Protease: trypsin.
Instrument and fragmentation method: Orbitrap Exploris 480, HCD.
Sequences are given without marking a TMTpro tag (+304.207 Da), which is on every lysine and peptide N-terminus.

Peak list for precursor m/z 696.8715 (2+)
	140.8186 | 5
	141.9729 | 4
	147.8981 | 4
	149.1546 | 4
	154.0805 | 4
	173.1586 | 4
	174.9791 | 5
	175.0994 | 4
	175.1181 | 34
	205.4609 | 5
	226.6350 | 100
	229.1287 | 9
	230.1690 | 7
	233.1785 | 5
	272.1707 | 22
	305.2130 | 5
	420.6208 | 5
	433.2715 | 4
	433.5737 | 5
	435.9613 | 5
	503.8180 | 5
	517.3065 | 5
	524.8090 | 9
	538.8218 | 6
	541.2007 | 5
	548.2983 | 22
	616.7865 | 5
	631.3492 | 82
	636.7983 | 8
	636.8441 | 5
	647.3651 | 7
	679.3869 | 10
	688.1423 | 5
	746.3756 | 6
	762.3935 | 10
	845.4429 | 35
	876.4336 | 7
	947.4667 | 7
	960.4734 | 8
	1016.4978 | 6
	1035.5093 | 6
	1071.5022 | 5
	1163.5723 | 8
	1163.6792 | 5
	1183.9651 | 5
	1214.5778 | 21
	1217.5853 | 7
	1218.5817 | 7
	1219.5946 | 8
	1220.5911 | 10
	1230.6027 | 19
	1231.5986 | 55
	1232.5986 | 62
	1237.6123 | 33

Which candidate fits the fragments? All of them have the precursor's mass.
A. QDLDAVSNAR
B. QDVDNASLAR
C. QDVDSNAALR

B. For the b and y ions, the match counts are 5 for A, 12 for B and 9 for C.

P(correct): 99%
Fragment annotation: 175.1181 is y1, 229.1287 is y2-17, 305.2130 is tag ion, 433.2715 is b1, 517.3065 is y5, 548.2983 is b2, 631.3492 is y6, 647.3651 is b3, 746.3756 is y7, 762.3935 is b4, 845.4429 is y8, 876.4336 is b5, 947.4667 is b6, 960.4734 is y9, 1016.4978 is b7-18